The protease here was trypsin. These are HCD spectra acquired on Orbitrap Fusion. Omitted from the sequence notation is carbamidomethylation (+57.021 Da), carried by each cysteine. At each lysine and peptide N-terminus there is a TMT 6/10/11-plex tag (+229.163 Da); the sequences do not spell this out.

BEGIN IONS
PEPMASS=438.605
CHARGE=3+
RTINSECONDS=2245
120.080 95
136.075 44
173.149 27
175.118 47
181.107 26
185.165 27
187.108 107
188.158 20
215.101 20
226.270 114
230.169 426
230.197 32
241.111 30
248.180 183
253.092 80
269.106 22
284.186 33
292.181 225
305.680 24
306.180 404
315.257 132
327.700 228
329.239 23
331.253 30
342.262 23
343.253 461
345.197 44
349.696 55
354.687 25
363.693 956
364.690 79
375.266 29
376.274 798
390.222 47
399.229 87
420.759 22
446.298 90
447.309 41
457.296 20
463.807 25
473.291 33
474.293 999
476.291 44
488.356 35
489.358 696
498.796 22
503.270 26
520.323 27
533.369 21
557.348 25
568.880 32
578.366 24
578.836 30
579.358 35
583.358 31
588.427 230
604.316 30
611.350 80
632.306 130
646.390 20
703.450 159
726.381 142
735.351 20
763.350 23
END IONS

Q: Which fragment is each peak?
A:
  376.274 y1
  489.358 y2
  588.427 y3
  703.450 y4
  420.759 y5++
  343.253 b1
  474.293 b2
  611.350 b3
  306.180 b3++
  726.381 b4
  363.693 b4++
  354.687 b4-H2O++
  315.257 a1
  446.298 a2
  583.358 a3
  187.108 int. DV-CO
  215.101 int. DV
  241.111 int. MH-CO
  253.092 int. HD
  269.106 int. MH
  230.169 intact tag

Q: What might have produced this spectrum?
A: IMHDVIK (very high)

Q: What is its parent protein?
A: Syntaxin-binding protein 1 (STXBP1, P61764), residues 14 to 20.

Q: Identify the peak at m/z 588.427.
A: m/z 588.427 is labelled y3, which refers to the last 3 residues (VIK), charge 1+.